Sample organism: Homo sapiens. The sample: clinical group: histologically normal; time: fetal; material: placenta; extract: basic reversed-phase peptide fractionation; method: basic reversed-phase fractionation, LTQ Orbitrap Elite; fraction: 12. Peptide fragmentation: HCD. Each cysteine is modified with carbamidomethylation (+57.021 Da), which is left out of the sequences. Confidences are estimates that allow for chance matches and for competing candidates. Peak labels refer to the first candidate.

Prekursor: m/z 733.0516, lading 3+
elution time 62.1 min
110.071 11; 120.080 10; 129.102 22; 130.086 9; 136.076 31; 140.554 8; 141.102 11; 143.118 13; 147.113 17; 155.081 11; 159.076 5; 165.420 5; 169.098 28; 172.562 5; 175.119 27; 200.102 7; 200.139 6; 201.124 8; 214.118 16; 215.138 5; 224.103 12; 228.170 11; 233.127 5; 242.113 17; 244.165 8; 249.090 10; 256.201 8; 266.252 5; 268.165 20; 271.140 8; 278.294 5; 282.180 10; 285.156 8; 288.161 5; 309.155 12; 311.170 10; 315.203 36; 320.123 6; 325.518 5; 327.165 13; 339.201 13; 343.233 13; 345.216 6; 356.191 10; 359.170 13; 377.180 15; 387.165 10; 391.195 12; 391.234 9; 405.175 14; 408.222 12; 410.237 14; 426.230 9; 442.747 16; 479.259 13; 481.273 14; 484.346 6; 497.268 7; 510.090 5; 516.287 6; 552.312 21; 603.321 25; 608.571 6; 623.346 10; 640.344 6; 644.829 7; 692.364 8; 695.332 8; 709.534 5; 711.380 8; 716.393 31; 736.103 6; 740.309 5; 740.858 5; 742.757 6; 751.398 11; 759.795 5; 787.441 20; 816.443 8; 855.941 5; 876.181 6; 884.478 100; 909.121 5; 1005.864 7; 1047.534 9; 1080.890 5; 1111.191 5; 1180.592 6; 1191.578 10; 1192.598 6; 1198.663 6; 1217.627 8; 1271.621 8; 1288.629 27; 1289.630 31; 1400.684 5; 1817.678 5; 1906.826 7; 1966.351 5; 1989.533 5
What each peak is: y1 (175.119) | y5 (516.287) | y6 (603.321) | y7 (716.393) | y8 (787.441) | y9 (884.478) | y9²⁺ (442.747) | y10 (1047.534) | y13²⁺ (644.829) | b2 (159.076) | b4 (327.165) | b5 (426.230) | b6 (497.268) | y13-NH3 (1271.621) | b4-H2O (309.155) | b5-H2O (408.222) | b6-H2O (479.259) | b9-H2O (692.364) | internal AAA (214.118) | internal PGS-H2O (224.103) | internal PGS (242.113) | internal PAV (268.165) | internal AAQ (271.140) | internal PAL (282.180) | internal AAAA (285.156) | internal APAV (339.201) | internal PGSY (405.175) | internal PAVAA (410.237) | internal PAVAAA (481.273) | immonium Y (136.076)
Suggested sequence: SAPAVAAAAAQPGSYPALSAQAAR (strong, 90%)
Mass error: +1.9 ppm; Matched intensity: 44%; Organism: Homo sapiens; Precursor neutral mass: 2196.133 Da